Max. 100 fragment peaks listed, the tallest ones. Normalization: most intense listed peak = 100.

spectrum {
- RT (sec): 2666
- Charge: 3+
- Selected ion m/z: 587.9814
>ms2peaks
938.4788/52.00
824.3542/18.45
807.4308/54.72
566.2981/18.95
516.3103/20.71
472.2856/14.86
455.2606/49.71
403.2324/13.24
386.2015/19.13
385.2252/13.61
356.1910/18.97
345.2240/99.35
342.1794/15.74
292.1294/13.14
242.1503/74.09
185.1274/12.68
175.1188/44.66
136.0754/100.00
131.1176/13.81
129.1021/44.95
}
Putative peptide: LQNVQLQMYQLQQK
Confidence: near certain, 99%
PTMs: none; Monoisotopic mass: 1760.9243 Da; Intensity explained: 69%; Protein: Serine/threonine-protein kinase AKL1 (AKL1, P38080); Organism: Saccharomyces cerevisiae
Fragment ions: 129.1021 [y1-H2O] | 136.0754 [immonium Y] | 242.1503 [b2] | 292.1294 [YQ internal] | 342.1794 [QNV internal] | 356.1910 [b3] | 386.2015 [y3-NH3] | 403.2324 [y3] | 455.2606 [b4] | 516.3103 [y4] | 566.2981 [b5-NH3] | 807.4308 [y6] | 938.4788 [y7]

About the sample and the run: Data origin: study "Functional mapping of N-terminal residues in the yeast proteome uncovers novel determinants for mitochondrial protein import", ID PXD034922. Material from Saccharomyces cerevisiae was analysed. The study tests whether N-terminal acetyltransferases NatA, NatB and NatC bind translating ribosomes that make specific sets of proteins, especially mitochondrial precursors for NatC. Protein A-tagged catalytic subunits (Ard1p, Nat3p, Mak3p) were immunoprecipitated by selective translating ribosome affinity purification, with an untagged strain as control. Co-purified proteins were identified by label-free LC-MS/MS in two independent experiments. Sample conditions: strain: BY4741; material: cells; genotype: ARD1-protein A tagged; treatment: bait Ard1p (NatA); extract: IgG affinity purification of translating ribosomes (sel-TRAP). Digestion protease: trypsin. For these measurements the instrument was Q Exactive and fragmentation was done by HCD.